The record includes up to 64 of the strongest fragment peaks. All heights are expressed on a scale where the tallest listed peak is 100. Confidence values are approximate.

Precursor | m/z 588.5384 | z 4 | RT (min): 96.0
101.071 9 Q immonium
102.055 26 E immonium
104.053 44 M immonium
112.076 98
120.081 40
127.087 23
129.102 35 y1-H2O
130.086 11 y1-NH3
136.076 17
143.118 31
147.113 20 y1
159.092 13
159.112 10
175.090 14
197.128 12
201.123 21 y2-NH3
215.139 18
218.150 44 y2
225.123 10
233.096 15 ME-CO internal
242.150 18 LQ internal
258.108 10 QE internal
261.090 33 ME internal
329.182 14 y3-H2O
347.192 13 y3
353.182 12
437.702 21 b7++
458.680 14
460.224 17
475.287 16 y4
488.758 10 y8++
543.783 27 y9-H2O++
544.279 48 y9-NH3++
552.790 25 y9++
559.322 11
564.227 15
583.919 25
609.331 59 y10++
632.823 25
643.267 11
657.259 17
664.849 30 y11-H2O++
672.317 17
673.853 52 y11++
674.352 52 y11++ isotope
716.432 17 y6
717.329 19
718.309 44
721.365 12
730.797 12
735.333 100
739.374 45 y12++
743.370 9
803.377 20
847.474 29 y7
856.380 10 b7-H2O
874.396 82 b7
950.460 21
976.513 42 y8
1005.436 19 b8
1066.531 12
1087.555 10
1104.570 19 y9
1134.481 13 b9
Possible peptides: {"(+42.01)-AMKDEEKMELQEMQLKEAK": "50%", "(+42.01)-AMKDEEKMEIQEMQLKEAK": "50%"}
Observed mass: 2350.124 Da

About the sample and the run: The sample was obtained from Homo sapiens. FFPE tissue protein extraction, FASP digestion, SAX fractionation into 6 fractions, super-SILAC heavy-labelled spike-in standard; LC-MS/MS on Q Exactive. Recorded for this sample: material: prostate tissue, FFPE radical prostatectomy; extract: whole cell protein extract, FASP digest; method: super-SILAC spike-in, SAX fractionation, Q Exactive. Cleaved with trypsin. Fragmentation was carried out by HCD.